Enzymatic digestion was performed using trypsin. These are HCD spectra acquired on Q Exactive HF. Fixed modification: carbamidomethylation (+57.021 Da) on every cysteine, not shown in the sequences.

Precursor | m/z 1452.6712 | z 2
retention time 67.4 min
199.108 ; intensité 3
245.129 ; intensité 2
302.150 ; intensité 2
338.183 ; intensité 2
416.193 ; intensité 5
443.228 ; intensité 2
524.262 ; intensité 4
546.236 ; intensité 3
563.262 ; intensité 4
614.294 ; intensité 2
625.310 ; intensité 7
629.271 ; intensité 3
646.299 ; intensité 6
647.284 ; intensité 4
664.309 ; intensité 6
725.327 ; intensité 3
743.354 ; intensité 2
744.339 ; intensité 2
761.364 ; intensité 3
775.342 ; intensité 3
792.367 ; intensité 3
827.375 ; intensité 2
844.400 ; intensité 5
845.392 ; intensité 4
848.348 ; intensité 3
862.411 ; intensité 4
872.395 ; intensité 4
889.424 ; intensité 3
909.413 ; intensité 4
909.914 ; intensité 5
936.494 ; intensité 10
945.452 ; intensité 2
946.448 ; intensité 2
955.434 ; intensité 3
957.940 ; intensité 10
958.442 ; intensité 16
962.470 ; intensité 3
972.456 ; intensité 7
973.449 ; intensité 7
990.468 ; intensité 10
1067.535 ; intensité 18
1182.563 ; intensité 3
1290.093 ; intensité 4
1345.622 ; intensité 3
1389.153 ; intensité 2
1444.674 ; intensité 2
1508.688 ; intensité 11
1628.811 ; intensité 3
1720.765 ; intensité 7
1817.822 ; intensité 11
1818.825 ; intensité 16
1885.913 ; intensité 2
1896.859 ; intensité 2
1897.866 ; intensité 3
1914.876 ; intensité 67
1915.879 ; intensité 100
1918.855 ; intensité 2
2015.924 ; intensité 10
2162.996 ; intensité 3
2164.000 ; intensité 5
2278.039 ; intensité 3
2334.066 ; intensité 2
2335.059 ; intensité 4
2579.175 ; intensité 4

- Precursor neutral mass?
  The expression (m/z − 1.00728) × 2 evaluates to 2903.328 Da.

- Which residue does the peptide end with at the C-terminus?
  R, arginine.

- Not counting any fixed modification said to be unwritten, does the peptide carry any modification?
  No modifications to list.

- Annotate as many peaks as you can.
  - y15 13C, 1915.879
- y15, 1914.876
- y8, 1067.535
- y14 13C, 1818.825
- y15^2 13C, 958.442
- y14, 1817.822
- y11, 1508.688
- b10, 990.468
- y15^2, 957.940
- y16, 2015.924
- y7, 936.494
- b10-H2O, 972.456
- b10-NH3, 973.449
- y4, 625.310
- y13, 1720.765
- int. PFGNFT, 664.309
- y17 13C, 2164.000
- y14^2 13C, 909.914
- int. PFGN, 416.193
- int. PFGNF, 563.262
- y19 13C, 2335.059
- y14^2, 909.413
- b9-NH3, 872.395
- y3, 524.262
- y17, 2162.996
- y10, 1345.622
- b8-NH3, 725.327
- int. PT, 199.108
- y15-H2O 13C, 1897.866
- y9, 1182.563
- b9, 889.424
- a10, 962.470
- int. PTPFGN, 614.294
- y19, 2334.066
- int. PTPF, 443.228
- int. PF, 245.129
- y15-H2O, 1896.859
- int. PFG, 302.150
- y2, 338.183

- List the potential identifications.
  GAPTPFGNFTPPPDYYDMPTITWYR
ID confidence: confident, 99%
Could also be: nothing close